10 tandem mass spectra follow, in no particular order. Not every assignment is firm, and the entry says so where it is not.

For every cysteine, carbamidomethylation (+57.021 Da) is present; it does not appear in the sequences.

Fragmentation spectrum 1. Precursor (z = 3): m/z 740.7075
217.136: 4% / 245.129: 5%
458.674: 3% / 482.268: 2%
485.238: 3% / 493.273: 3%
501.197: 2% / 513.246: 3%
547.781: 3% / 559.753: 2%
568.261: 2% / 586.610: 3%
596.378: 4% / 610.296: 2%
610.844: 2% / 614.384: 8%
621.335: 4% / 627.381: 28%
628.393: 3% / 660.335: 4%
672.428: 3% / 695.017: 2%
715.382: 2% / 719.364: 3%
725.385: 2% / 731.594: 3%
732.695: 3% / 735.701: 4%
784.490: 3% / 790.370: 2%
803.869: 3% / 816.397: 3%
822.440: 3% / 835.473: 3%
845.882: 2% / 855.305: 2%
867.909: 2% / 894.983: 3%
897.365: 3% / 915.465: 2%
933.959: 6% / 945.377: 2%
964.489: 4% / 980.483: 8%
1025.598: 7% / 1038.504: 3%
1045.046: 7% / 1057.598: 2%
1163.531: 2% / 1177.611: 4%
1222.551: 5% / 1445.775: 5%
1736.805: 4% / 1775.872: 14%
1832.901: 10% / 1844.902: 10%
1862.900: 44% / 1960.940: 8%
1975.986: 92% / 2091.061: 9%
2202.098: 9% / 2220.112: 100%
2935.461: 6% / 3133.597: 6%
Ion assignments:
  2220.112 parent
  1975.986 y18
  1862.900 y17
  1775.872 y16
  1844.902 y17-H2O
  614.384 y6
  1960.940 b18
  1045.046 y19^2
  245.129 b2
  217.136 a2
  596.378 y6-H2O
  784.490 y8
  803.869 b14^2
  1057.598 y10
  1163.531 b10
Potential peptides:
1. MLISSEDVLHSWAVPSLGLK with a potassium ion in place of a proton (+37.956 Da) (unlocalised): 40%
Neutral mass: 2219.101 Da

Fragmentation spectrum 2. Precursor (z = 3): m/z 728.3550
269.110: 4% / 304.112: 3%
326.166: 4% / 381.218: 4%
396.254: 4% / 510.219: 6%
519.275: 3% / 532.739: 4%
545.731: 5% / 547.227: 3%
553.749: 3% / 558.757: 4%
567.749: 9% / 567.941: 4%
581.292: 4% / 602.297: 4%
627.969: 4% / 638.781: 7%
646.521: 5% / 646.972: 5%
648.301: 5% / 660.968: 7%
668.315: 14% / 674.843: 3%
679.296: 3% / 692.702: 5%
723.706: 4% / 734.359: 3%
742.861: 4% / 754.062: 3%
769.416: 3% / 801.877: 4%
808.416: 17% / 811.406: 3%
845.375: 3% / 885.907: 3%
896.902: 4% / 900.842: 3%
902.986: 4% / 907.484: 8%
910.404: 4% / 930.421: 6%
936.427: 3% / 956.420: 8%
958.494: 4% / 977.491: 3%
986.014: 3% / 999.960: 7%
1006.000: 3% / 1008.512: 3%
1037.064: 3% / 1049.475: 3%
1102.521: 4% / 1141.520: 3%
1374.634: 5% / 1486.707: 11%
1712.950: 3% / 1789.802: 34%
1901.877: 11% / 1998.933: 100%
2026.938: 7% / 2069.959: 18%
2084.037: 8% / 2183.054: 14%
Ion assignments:
  1998.933 y20
  2069.959 y21
  808.416 y8
  2183.054 parent
  1901.877 y19
  907.484 y9
  999.960 y20^2
  381.218 y3
  581.292 y5
  734.359 y7-NH3
Potential peptides:
1. LAPITSDPTEAAAVGAVEASFK + a calcium ion in place of two protons (+37.947 Da) (site open): 40%
Neutral mass: 2182.043 Da

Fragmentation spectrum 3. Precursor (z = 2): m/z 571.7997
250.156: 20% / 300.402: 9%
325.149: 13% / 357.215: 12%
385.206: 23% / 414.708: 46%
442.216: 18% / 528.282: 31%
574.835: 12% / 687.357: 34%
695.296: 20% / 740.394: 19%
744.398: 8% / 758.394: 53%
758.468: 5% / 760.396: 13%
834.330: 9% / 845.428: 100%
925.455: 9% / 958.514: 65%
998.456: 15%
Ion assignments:
  845.428 y7
  958.514 y8
  758.394 y6
  414.708 y7-NH3^2
  687.357 y5
  528.282 y9^2
  385.206 b4
  740.394 y6-H2O
  442.216 y3-NH3
  357.215 a4
Potential peptides:
1. SPLSADLFHR: 99%
Mods: none; Molecular formula: C51H79N15O15; Calculated mass: 1141.5880 Da; From protein: Carboxylesterase 5A (Ces5a, Q6AW46); Residues: 238-247; Neutral mass: 1141.585 Da

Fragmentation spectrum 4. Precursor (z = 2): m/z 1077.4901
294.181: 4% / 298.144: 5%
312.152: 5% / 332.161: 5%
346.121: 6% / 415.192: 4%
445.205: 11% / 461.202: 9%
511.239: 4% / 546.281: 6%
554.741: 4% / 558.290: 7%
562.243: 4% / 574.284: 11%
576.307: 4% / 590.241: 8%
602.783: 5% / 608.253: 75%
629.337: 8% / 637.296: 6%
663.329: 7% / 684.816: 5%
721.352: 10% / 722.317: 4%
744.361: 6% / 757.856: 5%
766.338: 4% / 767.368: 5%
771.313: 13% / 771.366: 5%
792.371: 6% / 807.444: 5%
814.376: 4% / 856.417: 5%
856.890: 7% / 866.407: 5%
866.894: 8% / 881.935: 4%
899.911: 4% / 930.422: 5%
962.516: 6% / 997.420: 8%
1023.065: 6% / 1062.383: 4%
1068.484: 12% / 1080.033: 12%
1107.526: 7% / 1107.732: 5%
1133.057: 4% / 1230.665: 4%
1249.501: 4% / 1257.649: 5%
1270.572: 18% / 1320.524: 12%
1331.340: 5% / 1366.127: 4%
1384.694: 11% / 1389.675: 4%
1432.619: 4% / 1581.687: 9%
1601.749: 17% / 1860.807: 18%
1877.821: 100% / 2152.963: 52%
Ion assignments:
  1877.821 y16
  608.253 y5
  771.313 y6
  1068.484 parent-H2O^2
  1320.524 y11
  445.205 int(PAEF)
  574.284 b5
  721.352 b6
  461.202 int(PFSE)
  997.420 y8
  590.241 y5-H2O
  558.290 int(PAEFL)
  346.121 y3-H2O
  332.161 int(PFS)
  930.422 b16-H2O^2
  1249.501 y10
Potential peptides:
1. YLPAEFLADHPEYPFSEE: 90%
Mods: none; Molecular formula: C102H136N20O32; Calculated mass: 2152.9630 Da; From protein: Aldo-keto reductase family 1, member C12 (Akr1c12, Q91X42); Residues: 305-322; Neutral mass: 2152.966 Da

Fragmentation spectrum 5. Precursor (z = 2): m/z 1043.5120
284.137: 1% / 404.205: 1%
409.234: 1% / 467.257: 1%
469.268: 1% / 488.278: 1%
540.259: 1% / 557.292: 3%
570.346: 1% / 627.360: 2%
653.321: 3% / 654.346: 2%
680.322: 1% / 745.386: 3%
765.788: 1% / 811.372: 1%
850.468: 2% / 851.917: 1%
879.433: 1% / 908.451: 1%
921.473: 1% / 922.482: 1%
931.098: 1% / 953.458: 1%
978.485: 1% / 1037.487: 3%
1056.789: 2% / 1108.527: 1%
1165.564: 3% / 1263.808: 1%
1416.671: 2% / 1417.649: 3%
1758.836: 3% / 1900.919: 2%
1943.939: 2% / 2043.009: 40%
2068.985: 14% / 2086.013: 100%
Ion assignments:
  2086.013 parent
  745.386 y7
  557.292 b5
  1037.487 y9
  1165.564 y11
  1416.671 y14
  1943.939 y18
  978.485 b10
  922.482 b9 isotope
  540.259 b5-NH3
  921.473 b9
  908.451 y8
  488.278 y4
  1108.527 y10
  680.322 y13^2
  879.433 y17^2
Potential peptides:
1. AAWGK[Carbamyl]IGGHGAEYGAEALER: 40%
Neutral mass: 2085.009 Da

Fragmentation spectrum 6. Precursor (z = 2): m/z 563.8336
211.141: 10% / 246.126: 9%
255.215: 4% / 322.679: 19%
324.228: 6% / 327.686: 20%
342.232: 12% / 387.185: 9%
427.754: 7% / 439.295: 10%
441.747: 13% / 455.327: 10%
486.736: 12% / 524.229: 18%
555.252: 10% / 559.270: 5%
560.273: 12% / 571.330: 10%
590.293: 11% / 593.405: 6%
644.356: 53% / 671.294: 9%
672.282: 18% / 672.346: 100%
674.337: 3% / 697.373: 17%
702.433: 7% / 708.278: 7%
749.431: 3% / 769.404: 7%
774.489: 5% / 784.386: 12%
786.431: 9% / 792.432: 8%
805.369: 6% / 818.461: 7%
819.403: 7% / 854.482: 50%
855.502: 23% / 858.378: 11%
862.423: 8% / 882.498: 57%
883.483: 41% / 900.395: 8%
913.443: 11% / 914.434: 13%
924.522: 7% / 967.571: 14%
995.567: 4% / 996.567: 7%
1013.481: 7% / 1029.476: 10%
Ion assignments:
  672.346 b5
  882.498 b7
  644.356 a5
  441.747 b7^2
  455.327 y4
  769.404 b6
  996.567 y8-NH3
  324.228 int(LPL)
  559.270 b4
  995.567 b8
Potential peptides:
1. LRECLPLII: 95%
Mods: only the fixed ones; Molecular formula: C51H91N13O13S; Calculated mass: 1125.6580 Da; From protein: Small ribosomal subunit protein eS4 (Rps4x, P62702); Residues: 38-46; Neutral mass: 1125.653 Da

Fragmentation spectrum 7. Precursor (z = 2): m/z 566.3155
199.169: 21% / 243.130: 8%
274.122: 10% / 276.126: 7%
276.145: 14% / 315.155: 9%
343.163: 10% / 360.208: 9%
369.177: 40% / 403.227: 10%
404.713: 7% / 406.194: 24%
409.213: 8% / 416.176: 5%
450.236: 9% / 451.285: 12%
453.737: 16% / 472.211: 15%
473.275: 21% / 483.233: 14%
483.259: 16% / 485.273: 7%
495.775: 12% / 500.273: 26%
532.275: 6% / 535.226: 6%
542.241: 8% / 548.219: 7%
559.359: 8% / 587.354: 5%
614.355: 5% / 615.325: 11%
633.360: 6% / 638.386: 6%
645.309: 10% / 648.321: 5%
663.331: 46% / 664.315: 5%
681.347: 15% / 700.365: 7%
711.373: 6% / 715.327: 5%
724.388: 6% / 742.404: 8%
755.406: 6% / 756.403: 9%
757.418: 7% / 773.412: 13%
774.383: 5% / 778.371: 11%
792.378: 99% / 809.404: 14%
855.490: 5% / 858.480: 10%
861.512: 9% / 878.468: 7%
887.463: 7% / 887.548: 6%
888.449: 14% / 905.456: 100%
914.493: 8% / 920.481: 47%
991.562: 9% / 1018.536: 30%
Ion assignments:
  905.456 y7
  792.378 y6
  663.331 y5
  369.177 y3-H2O
  1018.536 y8
  500.273 y4
  406.194 int(LEY)
  483.233 y4-NH3
  451.285 b4-H2O
  645.309 y5-H2O
  887.463 y7-H2O
  614.355 b5-H2O
Potential peptides:
1. LLLEYLE[Dehydrated]EK: 45%
2. LLLEYLEE[Dehydrated]K: 45%
The doubt is over which residue is modified.
From protein: Glutathione S-transferase class-mu 26 kDa isozyme (P08515); Residues: 19-27; Neutral mass: 1130.616 Da

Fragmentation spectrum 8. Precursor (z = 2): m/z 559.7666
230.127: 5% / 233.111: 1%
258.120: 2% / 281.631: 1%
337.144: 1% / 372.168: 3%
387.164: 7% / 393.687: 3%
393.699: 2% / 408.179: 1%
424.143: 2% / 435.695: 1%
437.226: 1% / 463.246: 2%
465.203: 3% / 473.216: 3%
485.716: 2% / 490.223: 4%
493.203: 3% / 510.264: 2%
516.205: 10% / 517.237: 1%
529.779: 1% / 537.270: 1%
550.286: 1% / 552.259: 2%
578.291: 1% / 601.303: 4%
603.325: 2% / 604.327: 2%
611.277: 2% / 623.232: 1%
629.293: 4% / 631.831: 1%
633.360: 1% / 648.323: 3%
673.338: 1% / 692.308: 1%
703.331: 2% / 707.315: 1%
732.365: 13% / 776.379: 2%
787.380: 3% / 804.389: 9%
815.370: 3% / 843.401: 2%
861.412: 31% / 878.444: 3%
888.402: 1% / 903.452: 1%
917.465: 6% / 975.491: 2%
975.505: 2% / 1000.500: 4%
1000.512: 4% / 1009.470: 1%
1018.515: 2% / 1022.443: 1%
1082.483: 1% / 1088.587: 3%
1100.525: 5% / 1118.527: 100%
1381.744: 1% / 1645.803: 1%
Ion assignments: -
Potential peptides: not identified
Neutral mass: 1117.519 Da

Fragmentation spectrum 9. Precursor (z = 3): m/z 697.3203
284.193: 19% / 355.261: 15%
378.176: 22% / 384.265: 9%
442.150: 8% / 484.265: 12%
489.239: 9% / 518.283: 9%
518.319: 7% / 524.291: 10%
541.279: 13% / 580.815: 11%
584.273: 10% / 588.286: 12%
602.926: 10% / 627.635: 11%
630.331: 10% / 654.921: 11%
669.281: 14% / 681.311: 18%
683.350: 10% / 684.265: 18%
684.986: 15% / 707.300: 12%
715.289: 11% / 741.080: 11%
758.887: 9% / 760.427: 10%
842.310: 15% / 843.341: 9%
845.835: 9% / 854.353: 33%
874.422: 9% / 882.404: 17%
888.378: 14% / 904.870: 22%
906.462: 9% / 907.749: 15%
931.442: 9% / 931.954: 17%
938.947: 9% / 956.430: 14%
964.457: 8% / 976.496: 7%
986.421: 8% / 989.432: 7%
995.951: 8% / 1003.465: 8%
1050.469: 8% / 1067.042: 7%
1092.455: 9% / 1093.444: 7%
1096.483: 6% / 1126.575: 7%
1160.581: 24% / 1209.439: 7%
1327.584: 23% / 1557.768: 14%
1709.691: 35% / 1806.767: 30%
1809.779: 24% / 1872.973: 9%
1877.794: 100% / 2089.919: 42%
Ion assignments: -
Potential peptides: no reliable match
Neutral mass: 2088.939 Da

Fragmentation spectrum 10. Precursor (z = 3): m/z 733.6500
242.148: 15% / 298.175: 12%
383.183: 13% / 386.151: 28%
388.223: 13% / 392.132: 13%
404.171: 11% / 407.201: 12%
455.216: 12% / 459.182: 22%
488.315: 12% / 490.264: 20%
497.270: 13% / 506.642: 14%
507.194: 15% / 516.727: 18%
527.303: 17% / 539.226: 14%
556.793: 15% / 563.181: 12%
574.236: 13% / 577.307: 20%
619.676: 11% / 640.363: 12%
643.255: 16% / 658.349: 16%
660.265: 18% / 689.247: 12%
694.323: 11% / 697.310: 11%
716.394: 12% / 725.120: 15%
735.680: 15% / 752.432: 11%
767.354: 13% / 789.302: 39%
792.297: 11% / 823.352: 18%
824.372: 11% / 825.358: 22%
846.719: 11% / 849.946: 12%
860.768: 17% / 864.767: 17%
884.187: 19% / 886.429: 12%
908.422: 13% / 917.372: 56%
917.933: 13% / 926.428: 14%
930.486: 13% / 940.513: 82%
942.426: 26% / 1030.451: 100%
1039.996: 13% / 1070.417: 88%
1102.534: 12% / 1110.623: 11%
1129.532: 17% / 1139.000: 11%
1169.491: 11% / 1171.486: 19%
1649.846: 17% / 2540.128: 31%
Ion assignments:
  1030.451 b9
  1070.417 y9
  917.372 b8
  789.302 b7
  490.264 y4
  823.352 y7
  660.265 b6
  1129.532 b10
  697.310 y12-NH3^2
  1169.491 y10
Potential peptides:
1. M[Oxidation]T[Dehydrated]VNESEQLVSCSMDDTVR: 15%
2. M[Oxidation]TVNES[Dehydrated]EQLVSCSMDDTVR: 10%
3. M[Oxidation]TVNE[Dehydrated]SEQLVSCSMDDTVR: 10%
4. M[Oxidation]TVNESE[Dehydrated]QLVSCSMDDTVR: 5%
The doubt is over which residue is modified.
Neutral mass: 2197.928 Da

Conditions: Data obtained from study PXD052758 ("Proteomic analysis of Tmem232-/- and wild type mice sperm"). Sample organism: Mus musculus. Peptides were generated by digestion with trypsin. The experiment used timsTOF Pro as its mass spectrometer. Fragment peaks have been charge-reduced to 1+ wherever their charge could be determined.